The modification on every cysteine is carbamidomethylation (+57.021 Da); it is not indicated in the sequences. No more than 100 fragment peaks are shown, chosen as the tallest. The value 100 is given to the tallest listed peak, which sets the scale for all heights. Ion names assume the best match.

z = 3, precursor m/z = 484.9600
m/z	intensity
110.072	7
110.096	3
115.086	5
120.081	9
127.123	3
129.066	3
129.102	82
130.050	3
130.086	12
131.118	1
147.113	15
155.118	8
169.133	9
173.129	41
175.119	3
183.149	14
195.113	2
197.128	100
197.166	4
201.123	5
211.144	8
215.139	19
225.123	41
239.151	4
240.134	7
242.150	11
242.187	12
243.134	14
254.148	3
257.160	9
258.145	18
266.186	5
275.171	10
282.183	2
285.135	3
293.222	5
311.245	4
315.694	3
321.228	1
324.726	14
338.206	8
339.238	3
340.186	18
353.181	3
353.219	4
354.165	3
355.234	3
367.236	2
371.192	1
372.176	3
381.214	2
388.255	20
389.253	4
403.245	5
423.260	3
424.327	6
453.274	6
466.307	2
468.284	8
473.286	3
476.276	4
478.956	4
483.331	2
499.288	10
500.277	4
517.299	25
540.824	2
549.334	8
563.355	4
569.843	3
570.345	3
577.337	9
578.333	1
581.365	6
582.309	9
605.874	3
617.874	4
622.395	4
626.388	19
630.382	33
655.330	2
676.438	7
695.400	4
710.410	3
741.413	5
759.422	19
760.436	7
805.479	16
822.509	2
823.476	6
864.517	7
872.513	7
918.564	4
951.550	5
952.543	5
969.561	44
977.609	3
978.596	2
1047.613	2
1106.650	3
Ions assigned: 129.102 y1-H2O; 130.050 b1; 130.086 y1-NH3; 147.113 y1; 183.149 PL-CO internal; 211.144 PL internal; 215.139 a2; 225.123 b2-H2O; 242.150 LQ internal; 242.187 LK internal; 243.134 b2; 257.160 y2-H2O; 258.145 y2-NH3; 275.171 y2; 282.183 b5-H2O++; 315.694 y5++; 338.206 b3-H2O; 339.238 LKP internal; 340.186 PLE internal; 353.181 ELQ-H2O internal; 354.165 ELE-H2O internal; 371.192 ELQ internal; 372.176 ELE internal; 388.255 y3; 403.245 b7-H2O++; 453.274 PLEL internal; 466.307 b4-H2O; 468.284 KPLE internal; 476.276 y8-H2O++; 478.956 prec-H2O+++; 499.288 y4-H2O; 517.299 y4; 540.824 y9-NH3++; 549.334 y9++; 563.355 b5-H2O; 581.365 b5; 605.874 y10++; 630.382 y5; 676.438 b6-H2O; 695.400 PLELEL internal; 741.413 y6-H2O; 759.422 y6; 805.479 b7-H2O; 872.513 y7; 918.564 b8-H2O; 951.550 y8-H2O; 952.543 y8-NH3; 969.561 y8; 1047.613 b9-H2O
ID: (+42.01)-SLLKPLELELQK (99%)
Modifications: acetylation on the N-terminus | Explained intensity: 61% | From protein: Glucoside xylosyltransferase 1 (GXYLT1, Q4G148) | Protein positions: 397-408 | Taxon: Homo sapiens

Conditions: Sampled organism(s): Homo sapiens. enzyme=trypsin. These are HCD spectra.